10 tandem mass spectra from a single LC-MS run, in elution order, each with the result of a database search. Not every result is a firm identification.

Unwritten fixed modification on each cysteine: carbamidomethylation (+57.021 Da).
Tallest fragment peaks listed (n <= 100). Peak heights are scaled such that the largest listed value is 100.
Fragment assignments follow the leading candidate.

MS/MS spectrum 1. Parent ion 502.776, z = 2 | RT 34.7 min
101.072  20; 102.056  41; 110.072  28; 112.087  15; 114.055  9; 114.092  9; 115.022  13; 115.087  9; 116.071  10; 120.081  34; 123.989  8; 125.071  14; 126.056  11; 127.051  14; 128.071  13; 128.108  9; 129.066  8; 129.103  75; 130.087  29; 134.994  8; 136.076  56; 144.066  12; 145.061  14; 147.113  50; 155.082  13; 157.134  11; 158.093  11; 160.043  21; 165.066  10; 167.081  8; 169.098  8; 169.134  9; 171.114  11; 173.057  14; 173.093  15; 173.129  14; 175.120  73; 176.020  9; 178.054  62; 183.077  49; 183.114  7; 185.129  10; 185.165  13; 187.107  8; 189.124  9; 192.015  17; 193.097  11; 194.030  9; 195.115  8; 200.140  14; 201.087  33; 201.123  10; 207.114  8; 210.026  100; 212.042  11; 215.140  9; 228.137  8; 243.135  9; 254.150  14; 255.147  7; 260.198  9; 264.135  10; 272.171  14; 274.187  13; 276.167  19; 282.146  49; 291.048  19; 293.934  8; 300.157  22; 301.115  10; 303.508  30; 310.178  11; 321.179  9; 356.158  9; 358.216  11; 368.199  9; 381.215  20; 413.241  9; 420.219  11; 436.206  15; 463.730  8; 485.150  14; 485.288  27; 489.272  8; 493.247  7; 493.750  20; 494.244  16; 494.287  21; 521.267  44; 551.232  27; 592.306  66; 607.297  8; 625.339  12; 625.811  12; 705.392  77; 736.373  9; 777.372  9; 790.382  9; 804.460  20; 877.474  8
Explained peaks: 112.087 is imm. R-NH3, 114.055 is b1, 158.093 is y1-NH3, 173.093 is a2, 175.120 is y1, 183.077 is b2-H2O, 201.087 is b2, 282.146 is b3-H2O, 300.157 is b3, 413.241 is b4, 420.219 is y4, 521.267 is y5, 592.306 is y6, 705.392 is y7, 804.460 is y8
Candidates, best first:
#1 [Acetyl]-ASVLATSASR: 85%
Bonds covered: 7 of 9
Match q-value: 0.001
Source protein: SIMPL domain-containing protein (KB449_27935, A0ABT6TPN0)
Position in protein: 189-198
Order not shown by the fragments: S7-S9

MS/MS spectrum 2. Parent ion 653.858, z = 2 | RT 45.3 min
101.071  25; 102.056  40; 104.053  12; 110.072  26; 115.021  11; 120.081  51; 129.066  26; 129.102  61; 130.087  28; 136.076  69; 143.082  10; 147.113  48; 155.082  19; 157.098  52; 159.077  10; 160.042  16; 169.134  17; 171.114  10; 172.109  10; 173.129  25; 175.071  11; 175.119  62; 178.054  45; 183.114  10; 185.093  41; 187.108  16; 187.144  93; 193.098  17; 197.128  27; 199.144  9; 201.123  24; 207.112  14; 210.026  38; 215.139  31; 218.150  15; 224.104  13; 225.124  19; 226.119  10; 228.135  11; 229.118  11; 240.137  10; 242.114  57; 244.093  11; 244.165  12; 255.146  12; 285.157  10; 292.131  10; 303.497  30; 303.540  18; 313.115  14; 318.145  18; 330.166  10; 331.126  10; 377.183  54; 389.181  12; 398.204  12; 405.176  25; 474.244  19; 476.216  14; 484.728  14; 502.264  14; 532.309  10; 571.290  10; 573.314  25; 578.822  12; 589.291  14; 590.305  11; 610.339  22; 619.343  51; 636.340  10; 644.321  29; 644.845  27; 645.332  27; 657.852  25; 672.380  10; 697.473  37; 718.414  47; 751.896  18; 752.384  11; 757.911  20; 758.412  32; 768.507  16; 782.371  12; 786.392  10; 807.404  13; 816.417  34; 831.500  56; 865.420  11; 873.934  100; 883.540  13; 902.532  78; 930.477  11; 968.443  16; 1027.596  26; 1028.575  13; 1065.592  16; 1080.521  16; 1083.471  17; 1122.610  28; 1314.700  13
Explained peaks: 129.102 is y1-H2O, 130.087 is y1-NH3, 136.076 is imm. Y, 147.113 is y1, 157.098 is a2, 185.093 is b2, 201.123 is y2-NH3, 218.150 is y2, 224.104 is b3-H2O, 242.114 is b3, 292.131 is int(AGY), 377.183 is a4, 405.176 is b4, 476.216 is b5, 532.309 is y5, 571.290 is b6-H2O, 619.343 is y6, 644.845 is parent-H2O^2, 718.414 is y7, 831.500 is y8, 902.532 is y9, 1065.592 is y10, 1122.610 is y11
Candidates, best first:
#1 [Delta:H(2)C(2)]-SAGYALVSSNLAK: 60%

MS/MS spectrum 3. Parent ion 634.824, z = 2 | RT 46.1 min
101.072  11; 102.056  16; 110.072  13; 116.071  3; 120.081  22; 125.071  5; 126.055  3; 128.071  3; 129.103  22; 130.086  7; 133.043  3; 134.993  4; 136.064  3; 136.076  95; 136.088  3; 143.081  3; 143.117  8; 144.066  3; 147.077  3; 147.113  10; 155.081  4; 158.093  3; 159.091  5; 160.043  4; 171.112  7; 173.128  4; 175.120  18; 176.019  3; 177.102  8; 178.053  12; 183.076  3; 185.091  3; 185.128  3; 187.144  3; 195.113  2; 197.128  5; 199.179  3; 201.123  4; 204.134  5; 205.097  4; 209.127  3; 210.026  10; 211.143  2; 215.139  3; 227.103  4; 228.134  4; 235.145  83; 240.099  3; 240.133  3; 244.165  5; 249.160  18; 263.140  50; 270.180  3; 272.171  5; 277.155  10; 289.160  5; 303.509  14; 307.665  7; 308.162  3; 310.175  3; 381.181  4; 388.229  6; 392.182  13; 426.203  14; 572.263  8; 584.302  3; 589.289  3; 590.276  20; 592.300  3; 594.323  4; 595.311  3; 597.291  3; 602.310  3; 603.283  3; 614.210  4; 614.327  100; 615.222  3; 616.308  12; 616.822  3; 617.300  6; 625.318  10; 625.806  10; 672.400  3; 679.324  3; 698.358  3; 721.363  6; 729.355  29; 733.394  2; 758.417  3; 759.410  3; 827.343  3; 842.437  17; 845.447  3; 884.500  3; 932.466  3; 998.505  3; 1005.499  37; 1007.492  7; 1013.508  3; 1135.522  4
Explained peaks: 102.056 is imm. E, 136.076 is imm. Y, 158.093 is y1-NH3, 175.120 is y1, 227.103 is int(PE), 235.145 is a2, 249.160 is int(YL-CO), 263.140 is b2, 277.155 is int(YL), 289.160 is y3, 307.665 is y6^2, 388.229 is y4, 392.182 is int(YLD), 426.203 is b3, 597.291 is y6-NH3, 614.327 is y6, 625.318 is parent-H2O^2, 625.806 is parent-NH3^2, 729.355 is y7, 842.437 is y8, 1005.499 is y9
Candidates, best first:
#1 YVYLDPEVGGR via the M+1 peak: 99%
Bonds covered: 7 of 10
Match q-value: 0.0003
Order not shown by the fragments: Y1-V2, P6-E7

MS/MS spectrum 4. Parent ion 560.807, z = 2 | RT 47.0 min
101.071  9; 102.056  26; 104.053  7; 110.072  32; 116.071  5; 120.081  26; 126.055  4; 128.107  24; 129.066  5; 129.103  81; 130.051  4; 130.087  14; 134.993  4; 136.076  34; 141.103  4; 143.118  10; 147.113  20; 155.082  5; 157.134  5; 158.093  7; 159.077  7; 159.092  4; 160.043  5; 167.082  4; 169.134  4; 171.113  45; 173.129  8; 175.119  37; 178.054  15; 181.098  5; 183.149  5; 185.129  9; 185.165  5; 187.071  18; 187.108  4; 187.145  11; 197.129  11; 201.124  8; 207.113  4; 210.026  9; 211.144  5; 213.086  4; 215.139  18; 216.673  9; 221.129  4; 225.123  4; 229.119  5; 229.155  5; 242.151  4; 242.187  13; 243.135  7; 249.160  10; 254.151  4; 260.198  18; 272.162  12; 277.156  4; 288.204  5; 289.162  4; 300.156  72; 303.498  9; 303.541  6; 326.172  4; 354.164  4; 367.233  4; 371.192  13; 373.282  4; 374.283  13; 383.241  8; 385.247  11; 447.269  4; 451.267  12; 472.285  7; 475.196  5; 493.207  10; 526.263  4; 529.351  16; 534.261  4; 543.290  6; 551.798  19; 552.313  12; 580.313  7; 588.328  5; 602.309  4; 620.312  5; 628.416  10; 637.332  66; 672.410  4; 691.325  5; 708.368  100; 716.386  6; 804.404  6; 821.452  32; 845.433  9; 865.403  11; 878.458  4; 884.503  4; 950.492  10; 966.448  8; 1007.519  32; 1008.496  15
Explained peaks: 102.056 is a1, 130.051 is b1, 136.076 is imm. Y, 158.093 is y1-NH3, 175.119 is y1, 201.124 is a2, 229.119 is b2, 272.162 is a3, 300.156 is b3, 551.798 is parent-H2O^2, 620.312 is y5-NH3, 637.332 is y5, 708.368 is y6, 821.452 is y7
Candidates, best first:
#1 [Acetyl]-SVALAEYLGR: 85%
Bonds covered: 6 of 9
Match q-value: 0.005
Order not shown by the fragments: E6-G9

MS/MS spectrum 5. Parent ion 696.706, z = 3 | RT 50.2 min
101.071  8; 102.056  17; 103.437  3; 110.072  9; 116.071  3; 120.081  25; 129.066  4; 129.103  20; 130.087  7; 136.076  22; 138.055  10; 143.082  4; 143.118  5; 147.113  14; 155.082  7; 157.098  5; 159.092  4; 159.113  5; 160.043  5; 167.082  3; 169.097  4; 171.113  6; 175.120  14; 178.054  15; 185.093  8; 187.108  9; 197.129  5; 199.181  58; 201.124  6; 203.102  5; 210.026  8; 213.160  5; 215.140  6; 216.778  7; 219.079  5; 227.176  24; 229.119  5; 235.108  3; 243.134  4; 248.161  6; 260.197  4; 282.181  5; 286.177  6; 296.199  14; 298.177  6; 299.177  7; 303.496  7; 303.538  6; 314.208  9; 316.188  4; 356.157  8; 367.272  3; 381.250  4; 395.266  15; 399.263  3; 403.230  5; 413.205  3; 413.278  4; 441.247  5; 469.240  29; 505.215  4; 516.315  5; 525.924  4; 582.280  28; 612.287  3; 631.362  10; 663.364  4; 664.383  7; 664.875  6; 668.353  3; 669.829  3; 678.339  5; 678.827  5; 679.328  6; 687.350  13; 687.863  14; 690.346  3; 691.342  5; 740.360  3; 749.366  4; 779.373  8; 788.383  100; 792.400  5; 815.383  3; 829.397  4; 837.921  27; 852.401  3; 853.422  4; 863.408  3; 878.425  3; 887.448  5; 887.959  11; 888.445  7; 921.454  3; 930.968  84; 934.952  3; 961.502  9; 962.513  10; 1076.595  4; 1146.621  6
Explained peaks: 101.071 is imm. Q, 129.103 is int(GV-CO), 157.098 is int(GV), 159.113 is int(SV-CO), 167.082 is int(PS-H2O), 169.097 is int(SV-H2O), 175.120 is y1, 185.093 is int(PS), 187.108 is int(SV), 197.129 is int(VP), 199.181 is a2, 201.124 is int(IS), 227.176 is b2, 229.119 is int(ID), 286.177 is int(SVV), 296.199 is b3-H2O, 298.177 is int(PSI), 314.208 is b3, 316.188 is y5^2, 395.266 is b4-H2O, 399.263 is int(ISVV), 413.205 is int(PSID), 413.278 is b4, 582.280 is y10^2, 631.362 is y5, 779.373 is y14-H2O^2, 788.383 is y14^2, 829.397 is y15-NH3^2, 837.921 is y15^2, 887.448 is y16^2, 930.968 is y17^2
Candidates, best first:
#1 LISVVPSIDTGVCDAQTRR via the M+1 peak: 90%
Bonds covered: 7 of 18
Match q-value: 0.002
Source protein: Thiol peroxidase (tpx, A0ABT6TDM3)
Position in protein: 53-71
Order not shown by the fragments: P6-D9, T10-D14, A15-R18

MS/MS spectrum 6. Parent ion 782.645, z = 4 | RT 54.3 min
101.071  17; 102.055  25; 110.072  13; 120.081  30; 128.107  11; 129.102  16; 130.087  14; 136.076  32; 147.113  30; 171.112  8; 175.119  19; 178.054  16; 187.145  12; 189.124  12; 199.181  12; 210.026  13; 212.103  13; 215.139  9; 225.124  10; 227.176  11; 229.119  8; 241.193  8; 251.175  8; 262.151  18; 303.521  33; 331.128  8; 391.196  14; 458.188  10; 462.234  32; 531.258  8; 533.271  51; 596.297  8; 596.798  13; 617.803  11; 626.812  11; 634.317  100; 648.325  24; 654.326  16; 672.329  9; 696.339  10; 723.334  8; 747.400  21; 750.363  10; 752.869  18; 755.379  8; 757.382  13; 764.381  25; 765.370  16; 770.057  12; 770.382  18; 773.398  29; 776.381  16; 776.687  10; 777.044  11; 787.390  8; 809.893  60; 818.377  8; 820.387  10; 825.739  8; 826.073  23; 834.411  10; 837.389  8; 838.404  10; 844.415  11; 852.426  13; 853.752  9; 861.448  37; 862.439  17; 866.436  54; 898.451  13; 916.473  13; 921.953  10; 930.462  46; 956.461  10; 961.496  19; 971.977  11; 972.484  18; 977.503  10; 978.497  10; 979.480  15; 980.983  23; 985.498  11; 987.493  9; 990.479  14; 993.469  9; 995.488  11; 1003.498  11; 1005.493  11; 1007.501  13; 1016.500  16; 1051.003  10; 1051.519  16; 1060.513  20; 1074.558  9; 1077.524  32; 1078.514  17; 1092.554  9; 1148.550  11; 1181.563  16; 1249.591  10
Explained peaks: 101.071 is imm. Q, 102.055 is imm. E, 110.072 is imm. H, 175.119 is y1, 262.151 is y2, 331.128 is int(SEN), 391.196 is y3, 462.234 is y4, 533.271 is y5, 634.317 is y6, 696.339 is b12-H2O^2, 747.400 is y7, 844.415 is y8-NH3, 861.448 is y8, 916.473 is y17^2, 972.484 is y9-H2O, 990.479 is y9, 1060.513 is b19-H2O^2, 1077.524 is y10, 1148.550 is y11, 1249.591 is y12
Candidates, best first:
#1 [Carbamyl]-M[Oxidation]GAVQNRLEHTINNLQTASENLTAAESR: 30%

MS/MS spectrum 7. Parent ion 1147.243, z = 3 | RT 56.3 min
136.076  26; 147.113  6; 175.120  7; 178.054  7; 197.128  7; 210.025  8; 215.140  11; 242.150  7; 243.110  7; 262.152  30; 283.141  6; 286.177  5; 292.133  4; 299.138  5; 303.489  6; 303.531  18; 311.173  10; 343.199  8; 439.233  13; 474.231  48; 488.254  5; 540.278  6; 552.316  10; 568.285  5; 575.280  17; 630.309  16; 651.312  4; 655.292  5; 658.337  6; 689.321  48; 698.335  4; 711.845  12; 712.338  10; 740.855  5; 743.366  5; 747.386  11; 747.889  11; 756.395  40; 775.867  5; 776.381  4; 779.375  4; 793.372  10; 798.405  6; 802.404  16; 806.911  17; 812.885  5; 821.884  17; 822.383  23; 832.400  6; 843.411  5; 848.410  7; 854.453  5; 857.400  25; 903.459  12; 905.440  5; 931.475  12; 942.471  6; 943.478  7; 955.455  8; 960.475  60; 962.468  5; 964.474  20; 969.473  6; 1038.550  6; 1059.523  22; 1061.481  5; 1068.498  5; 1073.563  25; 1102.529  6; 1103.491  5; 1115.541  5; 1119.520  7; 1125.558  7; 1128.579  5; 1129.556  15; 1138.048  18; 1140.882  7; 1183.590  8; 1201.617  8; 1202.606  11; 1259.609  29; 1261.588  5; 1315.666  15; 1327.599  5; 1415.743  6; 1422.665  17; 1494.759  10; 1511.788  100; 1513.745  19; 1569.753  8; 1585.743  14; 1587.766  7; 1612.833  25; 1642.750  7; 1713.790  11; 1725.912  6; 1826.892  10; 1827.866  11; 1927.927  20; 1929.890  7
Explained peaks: 136.076 is imm. Y, 175.120 is y1, 197.128 is int(PV), 215.140 is int(LT), 242.150 is int(QL), 243.110 is int(NQ), 262.152 is y2, 283.141 is b4-H2O, 286.177 is int(ALT), 292.133 is int(YGA), 311.173 is int(PVN), 343.199 is int(GALT), 439.233 is int(PVNQ), 474.231 is y4, 552.316 is int(PVNQL), 575.280 is y5, 630.309 is b12^2, 658.337 is y12^2, 689.321 is y6, 711.845 is b13^2, 747.386 is y14-H2O^2, 747.889 is y14-NH3^2, 756.395 is y14^2, 793.372 is b14^2, 798.405 is y15-NH3^2, 802.404 is y7, 806.911 is y15^2, 812.885 is b15-H2O^2, 821.884 is b15^2, 822.383 is b15^2+i, 832.400 is b8, 848.410 is b16-H2O^2, 854.453 is y16-H2O^2, 857.400 is b16^2, 903.459 is y8, 905.440 is b17-NH3^2, 931.475 is b9, 942.471 is y9-H2O, 943.478 is y9-H2O+i, 955.455 is b18-H2O^2, 960.475 is y9, 964.474 is b18^2, 1059.523 is b10, 1073.563 is y10, 1183.590 is b22^2, 1201.617 is y11, 1259.609 is b12, 1315.666 is y12, 1422.665 is b13, 1494.759 is y14-NH3, 1511.788 is y14, 1585.743 is b14, 1612.833 is y15, 1642.750 is b15, 1713.790 is b16, 1725.912 is y16, 1826.892 is b17, 1927.927 is b18
Candidates, best first:
#1 ASAAM[Oxidation]LDRVQAEYYGALTPVNQLGTINTPDSR via the M+1 peak: 99%
Bonds covered: 21 of 31
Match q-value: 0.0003
Source protein: Ribosome-recycling factor (frr, A0ABT6TH82)
Position in protein: 32-63
Order not shown by the fragments: A1-R8, A11-E12, P19-V20, P29-D30

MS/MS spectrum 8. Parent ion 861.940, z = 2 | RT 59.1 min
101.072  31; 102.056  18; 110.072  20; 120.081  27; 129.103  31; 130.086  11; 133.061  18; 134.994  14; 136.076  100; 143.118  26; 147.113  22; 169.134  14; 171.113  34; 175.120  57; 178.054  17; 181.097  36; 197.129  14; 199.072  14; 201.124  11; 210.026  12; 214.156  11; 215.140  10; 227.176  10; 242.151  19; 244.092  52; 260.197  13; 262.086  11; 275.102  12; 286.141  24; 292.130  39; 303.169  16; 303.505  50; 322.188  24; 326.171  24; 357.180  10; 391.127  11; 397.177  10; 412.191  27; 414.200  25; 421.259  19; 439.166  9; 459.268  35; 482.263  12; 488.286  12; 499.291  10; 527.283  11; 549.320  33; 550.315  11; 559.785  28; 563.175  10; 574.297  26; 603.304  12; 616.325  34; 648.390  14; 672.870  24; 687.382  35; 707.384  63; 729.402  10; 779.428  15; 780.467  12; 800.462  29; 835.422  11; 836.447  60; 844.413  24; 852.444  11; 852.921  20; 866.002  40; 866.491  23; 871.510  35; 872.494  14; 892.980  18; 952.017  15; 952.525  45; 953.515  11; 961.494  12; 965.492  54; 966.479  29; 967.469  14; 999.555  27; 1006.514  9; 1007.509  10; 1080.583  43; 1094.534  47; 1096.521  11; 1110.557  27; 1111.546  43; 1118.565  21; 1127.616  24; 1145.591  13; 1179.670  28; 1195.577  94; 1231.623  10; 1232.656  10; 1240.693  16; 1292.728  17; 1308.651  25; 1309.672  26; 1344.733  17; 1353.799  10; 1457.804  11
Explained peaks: 101.072 is imm. Q, 102.056 is imm. E, 120.081 is imm. F, 143.118 is a2, 171.113 is b2, 175.120 is y1, 286.141 is b3, 322.188 is y2, 357.180 is int(LDQ), 397.177 is b4-NH3, 414.200 is b4, 421.259 is y3, 499.291 is a5, 527.283 is b5, 549.320 is y4, 648.390 is y5, 779.428 is y6, 836.447 is y7, 852.921 is parent-NH3^2, 965.492 is y8, 1094.534 is y9, 1195.577 is y10, 1308.651 is y11
Candidates, best first:
#1 GLDQLTEEGMVQVFR via the M+1 peak: 99%
Bonds covered: 13 of 14
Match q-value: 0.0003
Order not shown by the fragments: G1-L2

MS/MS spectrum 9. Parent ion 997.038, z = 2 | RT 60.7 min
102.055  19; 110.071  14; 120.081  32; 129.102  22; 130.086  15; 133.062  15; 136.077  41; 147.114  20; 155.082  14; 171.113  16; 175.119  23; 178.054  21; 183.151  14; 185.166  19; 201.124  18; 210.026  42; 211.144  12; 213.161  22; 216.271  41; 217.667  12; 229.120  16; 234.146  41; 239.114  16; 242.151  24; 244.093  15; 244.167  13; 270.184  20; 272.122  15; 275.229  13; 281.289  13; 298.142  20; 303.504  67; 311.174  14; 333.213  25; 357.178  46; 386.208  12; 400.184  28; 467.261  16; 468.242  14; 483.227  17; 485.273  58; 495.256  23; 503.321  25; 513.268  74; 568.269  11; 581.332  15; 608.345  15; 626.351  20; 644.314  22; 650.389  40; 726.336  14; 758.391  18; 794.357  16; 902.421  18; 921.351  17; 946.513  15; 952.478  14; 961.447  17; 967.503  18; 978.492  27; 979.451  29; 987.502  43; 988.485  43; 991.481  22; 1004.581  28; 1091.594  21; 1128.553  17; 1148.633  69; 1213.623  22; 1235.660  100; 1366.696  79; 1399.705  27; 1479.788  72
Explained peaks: 120.081 is imm. F, 129.102 is y1-H2O, 130.086 is y1-NH3, 147.114 is y1, 155.082 is int(GP), 171.113 is b2, 185.166 is int(VL-CO), 201.124 is int(TV), 213.161 is int(VL), 234.146 is y2, 242.151 is b3, 244.093 is int(GAD), 270.184 is int(GVL), 333.213 is y3, 357.178 is b4, 485.273 is a6, 495.256 is b6-H2O, 503.321 is y5, 513.268 is b6, 608.345 is b7-H2O, 626.351 is b7, 650.389 is y6, 988.485 is b11, 1004.581 is y10, 1091.594 is y11, 1148.633 is y12, 1235.660 is y13, 1366.696 is y14, 1479.788 is y15
Candidates, best first:
#1 LGADGVLMSGSGPTVFGLVSK via the M+1 peak: 99%
Bonds covered: 14 of 20
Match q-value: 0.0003
Source protein: 4-diphosphocytidyl-2-C-methyl-D-erythritol kinase (ispE, A0ABT6TRG4)
Position in protein: 240-260
Order not shown by the fragments: L1-G2, G5-V6, G12-V15, G17-L18

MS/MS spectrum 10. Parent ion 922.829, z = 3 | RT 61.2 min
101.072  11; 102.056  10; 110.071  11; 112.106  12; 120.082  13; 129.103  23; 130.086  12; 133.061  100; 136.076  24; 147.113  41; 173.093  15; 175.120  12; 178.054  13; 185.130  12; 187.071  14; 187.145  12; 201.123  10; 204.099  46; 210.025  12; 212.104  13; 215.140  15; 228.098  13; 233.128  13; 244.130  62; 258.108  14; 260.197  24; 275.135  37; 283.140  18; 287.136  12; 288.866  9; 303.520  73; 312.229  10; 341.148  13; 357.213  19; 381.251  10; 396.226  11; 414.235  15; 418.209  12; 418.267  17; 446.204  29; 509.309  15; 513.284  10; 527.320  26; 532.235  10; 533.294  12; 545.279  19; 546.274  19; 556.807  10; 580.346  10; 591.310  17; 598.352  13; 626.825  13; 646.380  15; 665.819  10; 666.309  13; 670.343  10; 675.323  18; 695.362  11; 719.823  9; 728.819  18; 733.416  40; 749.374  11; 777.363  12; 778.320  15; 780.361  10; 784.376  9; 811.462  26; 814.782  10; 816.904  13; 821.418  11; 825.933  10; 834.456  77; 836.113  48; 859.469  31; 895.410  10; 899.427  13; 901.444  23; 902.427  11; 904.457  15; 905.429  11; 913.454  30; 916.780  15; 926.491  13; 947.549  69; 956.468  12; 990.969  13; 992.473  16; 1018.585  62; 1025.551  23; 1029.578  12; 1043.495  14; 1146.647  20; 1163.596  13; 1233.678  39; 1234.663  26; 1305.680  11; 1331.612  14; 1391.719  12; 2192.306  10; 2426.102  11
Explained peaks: 101.072 is imm. Q, 129.103 is y1-H2O, 130.086 is y1-NH3, 147.113 is y1, 173.093 is b2, 201.123 is y4-NH3^2, 244.130 is b3, 260.197 is y2, 357.213 is b4, 396.226 is b5-H2O, 414.235 is b5, 418.267 is y4, 509.309 is b6-H2O, 527.320 is b6, 533.294 is y5, 646.380 is y6, 733.416 is y7
Candidates, best first:
#1 TAALGLSAVDVSTATSASQALDSLDSAIK via the M+3 peak: 80%
#2 TAALGLASVDVSTATSASQALDSLDSAIK via the M+3 peak: 10%

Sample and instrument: The analysed material came from Cohnella sp. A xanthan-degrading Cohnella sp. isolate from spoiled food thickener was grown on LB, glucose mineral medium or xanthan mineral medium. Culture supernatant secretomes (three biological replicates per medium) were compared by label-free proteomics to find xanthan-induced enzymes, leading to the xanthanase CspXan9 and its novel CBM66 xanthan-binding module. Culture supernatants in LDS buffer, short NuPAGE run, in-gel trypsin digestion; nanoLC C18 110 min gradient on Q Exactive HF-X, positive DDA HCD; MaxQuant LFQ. Experimental condition: strain: 56 VKM B-36720; genome: JAZDQE000000000; material: culture supernatant (secretome); extract: in-gel tryptic digest. Proteins were digested with trypsin. Fragmentation by HCD.